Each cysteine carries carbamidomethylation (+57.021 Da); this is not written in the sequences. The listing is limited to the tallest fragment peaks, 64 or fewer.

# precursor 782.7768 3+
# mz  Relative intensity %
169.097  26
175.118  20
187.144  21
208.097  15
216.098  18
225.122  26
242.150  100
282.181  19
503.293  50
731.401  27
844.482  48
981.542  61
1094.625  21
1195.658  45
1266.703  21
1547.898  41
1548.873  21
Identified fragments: 169.097 (internal PA), 175.118 (y(1)), 216.098 (internal NT), 225.122 (b(2)-NH3), 242.150 (b(2)), 282.181 (internal PAL), 503.293 (y(4)), 731.401 (y(6)), 844.482 (y(7)), 981.542 (y(8)), 1094.625 (y(9)), 1195.658 (y(10)), 1266.703 (y(11)), 1547.898 (y(14))
Candidates, best first: {"LQQTLNTPALATLHLLDSQLR": "99%"}
PTMs: none
Mass error: +0.8 ppm
Cleavages seen: 10 of 20
Observed mass: 2345.309 Da
Order taken from the database: L1-Q2, Q3-T7, P8-L10, L16-D17, S18-L20

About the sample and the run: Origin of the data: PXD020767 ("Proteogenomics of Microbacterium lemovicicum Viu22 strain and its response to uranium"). Organism: Microbacterium sp. LEw-1055. Sample details: strain: Viu22. The digest was prepared with trypsin. Data acquired on Q Exactive HF.